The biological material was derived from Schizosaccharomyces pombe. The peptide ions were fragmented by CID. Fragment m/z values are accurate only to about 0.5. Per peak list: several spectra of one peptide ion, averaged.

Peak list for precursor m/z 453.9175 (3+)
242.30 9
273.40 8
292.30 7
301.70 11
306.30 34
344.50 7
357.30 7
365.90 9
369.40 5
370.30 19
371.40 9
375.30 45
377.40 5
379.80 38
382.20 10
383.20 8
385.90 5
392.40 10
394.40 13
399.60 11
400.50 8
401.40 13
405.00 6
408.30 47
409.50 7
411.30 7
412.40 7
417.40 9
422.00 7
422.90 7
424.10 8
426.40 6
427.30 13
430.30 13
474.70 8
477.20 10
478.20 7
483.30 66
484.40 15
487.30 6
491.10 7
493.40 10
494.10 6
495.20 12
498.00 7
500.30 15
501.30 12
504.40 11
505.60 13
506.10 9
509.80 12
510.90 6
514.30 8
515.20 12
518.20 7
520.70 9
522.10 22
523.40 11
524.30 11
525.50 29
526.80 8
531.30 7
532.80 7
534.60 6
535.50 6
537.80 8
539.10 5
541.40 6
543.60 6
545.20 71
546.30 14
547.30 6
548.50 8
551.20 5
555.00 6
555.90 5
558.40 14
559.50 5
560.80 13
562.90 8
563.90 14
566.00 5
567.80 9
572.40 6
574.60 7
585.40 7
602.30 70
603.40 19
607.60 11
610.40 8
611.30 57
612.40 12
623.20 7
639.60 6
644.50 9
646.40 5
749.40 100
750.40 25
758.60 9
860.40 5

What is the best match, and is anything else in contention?
RGVGLQFGPDVSK
Estimated probability: 0.99

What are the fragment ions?
545.20  y5
301.70  y6^2
749.40  y7
375.30  y7^2
524.30  y10^2
370.30  b4
483.30  b5
242.30  b5^2
611.30  b6
306.30  b6^2
379.80  b7^2
408.30  b8^2
514.30  b10^2
563.90  b11^2
607.60  b12^2
602.30  y6 or y12^2
484.40  b5 13C
546.30  y5 13C
612.40  b6 13C
750.40  y7 13C